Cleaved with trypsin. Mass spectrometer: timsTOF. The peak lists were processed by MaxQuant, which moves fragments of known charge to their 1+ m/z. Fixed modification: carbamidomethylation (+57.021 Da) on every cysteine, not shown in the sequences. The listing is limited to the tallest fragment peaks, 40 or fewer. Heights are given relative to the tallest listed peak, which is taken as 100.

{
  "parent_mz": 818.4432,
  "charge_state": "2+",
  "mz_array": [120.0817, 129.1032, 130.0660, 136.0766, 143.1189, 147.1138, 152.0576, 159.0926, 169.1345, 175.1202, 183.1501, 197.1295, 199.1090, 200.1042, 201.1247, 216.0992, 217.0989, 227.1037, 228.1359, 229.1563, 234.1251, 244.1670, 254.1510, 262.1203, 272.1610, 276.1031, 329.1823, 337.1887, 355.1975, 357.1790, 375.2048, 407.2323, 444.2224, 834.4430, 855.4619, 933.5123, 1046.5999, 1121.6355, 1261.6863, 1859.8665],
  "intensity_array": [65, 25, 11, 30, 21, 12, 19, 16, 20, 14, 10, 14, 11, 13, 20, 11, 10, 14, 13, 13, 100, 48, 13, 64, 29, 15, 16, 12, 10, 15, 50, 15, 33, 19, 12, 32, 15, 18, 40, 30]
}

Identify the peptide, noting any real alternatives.
NFISQIVAENLYPK [0.99]

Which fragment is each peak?
  147.1138 y1
  244.1670 y2
  407.2323 y3
  834.4430 y7
  933.5123 y8
  1046.5999 y9
  1261.6863 y11
  262.1203 b2
  375.2048 b3
  129.1032 y1-H2O
  444.2224 b4-H2O
  234.1251 a2
  201.1247 int(IS)
  216.0992 int(SQ)
  228.1359 int(NL)
  329.1823 int(ISQ)
  357.1790 int(ENL)
  120.0817 imm. F
  136.0766 imm. Y

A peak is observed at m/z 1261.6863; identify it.
That's y11 at m/z 1261.6863, in other words the last 11 residues (SQIVAENLYPK), charge 1+.

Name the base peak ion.
Peak at m/z 234.1251, assigned a2: the first 2 residues (NF), charge 1+, minus CO.

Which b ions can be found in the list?
b2 and b3.